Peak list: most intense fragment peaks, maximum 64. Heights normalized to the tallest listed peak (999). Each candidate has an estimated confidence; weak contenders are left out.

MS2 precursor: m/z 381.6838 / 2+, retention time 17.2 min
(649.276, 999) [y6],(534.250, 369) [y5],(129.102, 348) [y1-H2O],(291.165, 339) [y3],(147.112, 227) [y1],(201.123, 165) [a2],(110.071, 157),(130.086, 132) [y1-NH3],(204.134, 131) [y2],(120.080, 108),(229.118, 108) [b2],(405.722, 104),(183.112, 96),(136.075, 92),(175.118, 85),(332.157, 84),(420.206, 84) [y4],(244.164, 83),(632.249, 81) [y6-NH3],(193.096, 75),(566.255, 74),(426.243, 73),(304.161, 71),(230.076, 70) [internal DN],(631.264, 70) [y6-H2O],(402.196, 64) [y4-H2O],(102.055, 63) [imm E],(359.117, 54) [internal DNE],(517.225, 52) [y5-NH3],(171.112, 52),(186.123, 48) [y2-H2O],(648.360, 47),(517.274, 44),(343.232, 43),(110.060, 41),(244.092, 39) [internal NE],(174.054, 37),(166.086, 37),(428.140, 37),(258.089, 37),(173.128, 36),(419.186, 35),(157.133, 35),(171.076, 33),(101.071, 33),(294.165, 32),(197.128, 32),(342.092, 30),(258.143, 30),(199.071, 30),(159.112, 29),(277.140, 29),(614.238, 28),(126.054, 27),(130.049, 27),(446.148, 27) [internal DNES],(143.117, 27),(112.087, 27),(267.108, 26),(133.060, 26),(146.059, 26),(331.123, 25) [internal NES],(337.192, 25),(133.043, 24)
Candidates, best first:
1. IDNESGK 99%
PTMs: none
Formula: C30H51N9O14
Theoretical neutral mass: 761.3555 Da
Bonds covered: 6 of 6
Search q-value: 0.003
Protein: DELTA-actitoxin-Afr1a (B9W5G6)
Position in protein: 37-43
Order taken from the database: none

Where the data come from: The sample was prepared from Actinia fragacea. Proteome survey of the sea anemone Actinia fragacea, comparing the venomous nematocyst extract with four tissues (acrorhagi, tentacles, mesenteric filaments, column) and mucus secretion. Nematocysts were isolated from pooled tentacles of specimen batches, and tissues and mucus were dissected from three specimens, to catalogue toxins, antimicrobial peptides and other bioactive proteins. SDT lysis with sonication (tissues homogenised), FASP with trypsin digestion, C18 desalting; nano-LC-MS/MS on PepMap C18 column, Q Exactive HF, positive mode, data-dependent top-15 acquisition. Experimental condition: extract: SDT buffer protein extract, trypsin digest. The protease used was trypsin. The fragmentation method was HCD, and the measurements were made on Q Exactive HF.